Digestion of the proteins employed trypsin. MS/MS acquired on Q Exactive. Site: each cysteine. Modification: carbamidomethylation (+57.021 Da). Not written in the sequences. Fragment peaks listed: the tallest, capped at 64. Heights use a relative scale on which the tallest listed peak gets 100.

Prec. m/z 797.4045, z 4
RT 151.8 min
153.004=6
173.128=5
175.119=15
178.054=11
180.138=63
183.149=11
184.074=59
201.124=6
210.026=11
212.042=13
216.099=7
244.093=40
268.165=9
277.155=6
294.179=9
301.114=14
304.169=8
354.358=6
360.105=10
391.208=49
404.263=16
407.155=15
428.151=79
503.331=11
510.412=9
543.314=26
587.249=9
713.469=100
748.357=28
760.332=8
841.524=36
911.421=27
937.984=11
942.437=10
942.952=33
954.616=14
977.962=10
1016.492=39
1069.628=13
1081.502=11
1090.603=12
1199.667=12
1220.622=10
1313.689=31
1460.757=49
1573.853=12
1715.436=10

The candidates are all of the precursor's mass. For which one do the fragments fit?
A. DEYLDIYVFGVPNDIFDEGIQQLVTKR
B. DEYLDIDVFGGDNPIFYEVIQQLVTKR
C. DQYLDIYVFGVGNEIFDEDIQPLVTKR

DQYLDIYVFGVGNEIFDEDIQPLVTKR, choice C.

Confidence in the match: secure
Fragment assignments:
175.12 y1
404.26 y3
503.33 y4
713.47 y6
841.52 y7
954.62 y8
1069.63 y9
1313.69 y11
1460.76 y12
1573.85 y13
244.09 b2
407.16 b3
748.36 b6
911.42 b7
216.10 a2
173.13 internal VT-CO
201.12 internal VT
277.16 internal YL
301.11 internal GNE
304.17 internal VFG
360.11 internal DED